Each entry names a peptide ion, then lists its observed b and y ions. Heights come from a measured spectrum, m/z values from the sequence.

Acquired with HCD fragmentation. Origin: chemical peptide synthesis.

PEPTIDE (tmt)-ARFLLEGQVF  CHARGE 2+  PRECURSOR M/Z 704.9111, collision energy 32
166.086   6 = y(1)
265.155   7 = y(2)
415.776   3 = b(5)^2
457.308   1 = b(2)
480.297   15 = b(6)^2
508.808   6 = b(7)^2
572.837   100 = b(8)^2
622.372   42 = b(9)^2
717.461   3 = b(4)
830.545   4 = b(5)
959.588   7 = b(6)
1016.609   9 = b(7)
1108.615   1 = y(9)
1144.668   29 = b(8)
1243.736   2 = b(9)

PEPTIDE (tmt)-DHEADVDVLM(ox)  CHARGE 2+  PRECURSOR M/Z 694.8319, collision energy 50
166.053   100 = y(1)
279.137   18 = y(2)
345.197   89 = b(1)
399.185   85 = b(5)^2
482.256   80 = b(2)
506.233   3 = b(7)^2
611.299   25 = b(3)
612.309   5 = b(9)^2
682.336   7 = b(4)
797.363   29 = b(5)
896.431   2 = b(6)
1011.458   6 = b(7)

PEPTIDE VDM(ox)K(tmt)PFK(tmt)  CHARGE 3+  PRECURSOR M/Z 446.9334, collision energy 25
215.103   12 = b(2)
310.702   36 = y(3)^2
360.202   32 = b(4)^2
362.138   9 = b(3)
376.276   26 = y(1)
408.728   5 = b(5)^2
489.331   27 = y(4)^2
523.344   12 = y(2)
562.849   14 = y(5)^2
620.397   100 = y(3)
719.396   11 = b(4)

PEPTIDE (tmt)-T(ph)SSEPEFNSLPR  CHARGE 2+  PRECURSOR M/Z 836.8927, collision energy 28
175.119   14 = y(1)
272.172   37 = y(2)
385.256   11 = y(3)
411.184   58 = b(1)
472.288   12 = y(4)
498.216   12 = b(2)
585.248   8 = b(3)
586.331   10 = y(5)
714.291   60 = b(4)
733.399   33 = y(6)
940.386   18 = b(6)
959.495   100 = y(8)
1088.537   13 = y(9)
1175.569   13 = y(10)
1262.601   49 = y(11)
1401.614   16 = b(10)

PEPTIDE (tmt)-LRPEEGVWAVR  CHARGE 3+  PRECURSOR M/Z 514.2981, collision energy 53
175.119   100 = y(1)
250.181   5 = b(2)^2
274.187   10 = y(2)
343.254   37 = b(1)
345.224   24 = y(3)
363.229   9 = b(4)^2
427.750   11 = b(5)^2
456.261   36 = b(6)^2
499.355   6 = b(2)
505.795   6 = b(7)^2
521.769   1 = y(9)^2
531.304   18 = y(4)
630.372   2 = y(5)
687.394   9 = y(6)
725.451   3 = b(4)
816.436   4 = y(7)
854.493   5 = b(5)
911.515   10 = b(6)
945.479   3 = y(8)
1010.583   3 = b(7)
1042.532   5 = y(9)

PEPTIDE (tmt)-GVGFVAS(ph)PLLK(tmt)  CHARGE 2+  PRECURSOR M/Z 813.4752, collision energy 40
287.192   40 = b(1)
376.276   100 = y(1)
386.260   41 = b(2)
443.282   38 = b(3)
489.360   45 = y(2)
590.350   84 = b(4)
602.444   4 = y(3)
689.418   56 = b(5)
699.497   71 = y(4)
760.456   22 = b(6)

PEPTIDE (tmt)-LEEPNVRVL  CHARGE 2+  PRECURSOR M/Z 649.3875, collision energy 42
132.102   3 = y(1)
231.170   12 = y(2)
343.254   31 = b(1)
387.271   9 = y(3)
472.297   53 = b(2)
486.340   8 = y(4)
534.306   36 = b(7)^2
583.840   2 = b(8)^2
601.339   100 = b(3)
697.436   80 = y(6)
812.435   58 = b(5)
826.478   20 = y(7)
911.504   11 = b(6)
955.521   21 = y(8)

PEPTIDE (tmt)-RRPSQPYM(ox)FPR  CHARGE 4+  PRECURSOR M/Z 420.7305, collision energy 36
136.589   3 = y(2)^2
175.119   42 = y(1)
210.124   2 = y(3)^2
242.824   7 = b(4)^3
271.690   5 = b(2)^2
272.172   63 = y(2)
285.510   52 = b(5)^3
317.861   55 = b(6)^3
320.216   1 = b(3)^2
363.732   17 = b(4)^2
372.215   7 = b(7)^3
386.271   2 = b(1)
419.240   89 = y(3)
421.227   5 = b(8)^3
427.762   100 = b(5)^2
476.288   13 = b(6)^2
542.372   1 = b(2)
557.820   31 = b(7)^2
566.276   20 = y(4)
631.337   3 = b(8)^2
729.339   3 = y(5)
826.392   1 = y(6)

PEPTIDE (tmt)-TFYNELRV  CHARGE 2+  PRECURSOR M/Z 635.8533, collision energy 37
118.086   3 = y(1)
274.187   5 = y(2)
331.218   39 = b(1)
387.271   87 = y(3)
478.286   45 = b(2)
516.314   3 = y(4)
577.314   33 = b(7)^2
630.357   5 = y(5)
641.350   41 = b(3)
755.393   62 = b(4)
793.420   13 = y(6)
884.435   100 = b(5)
940.489   25 = y(7)
997.519   15 = b(6)

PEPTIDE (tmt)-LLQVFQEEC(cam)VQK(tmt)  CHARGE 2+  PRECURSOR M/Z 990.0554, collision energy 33
343.254   77 = b(1)
376.276   53 = y(1)
456.338   57 = b(2)
504.334   37 = y(2)
584.397   100 = b(3)
603.403   16 = y(3)
683.465   62 = b(4)
763.433   32 = y(4)
830.534   27 = b(5)
892.476   28 = y(5)
958.592   21 = b(6)
1021.519   22 = y(6)
1087.635   19 = b(7)
1149.577   22 = y(7)
1216.677   17 = b(8)
1296.646   59 = y(8)
1376.708   12 = b(9)
1395.714   26 = y(9)
1475.777   9 = b(10)
1523.773   19 = y(10)
1603.835   3 = b(11)
1636.857   23 = y(11)

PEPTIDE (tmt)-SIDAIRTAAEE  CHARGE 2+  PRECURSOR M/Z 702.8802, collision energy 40
148.060   10 = y(1)
277.103   5 = y(2)
317.202   43 = b(1)
348.140   4 = y(3)
430.286   15 = b(2)
443.271   28 = b(6)^2
493.795   7 = b(7)^2
520.225   2 = y(5)
529.314   11 = b(8)^2
545.313   100 = b(3)
564.832   10 = b(9)^2
616.350   72 = b(4)
629.354   28 = b(10)^2
676.326   9 = y(6)
729.434   37 = b(5)
789.410   5 = y(7)
860.447   75 = y(8)
975.474   12 = y(9)
1057.620   1 = b(8)
1088.558   10 = y(10)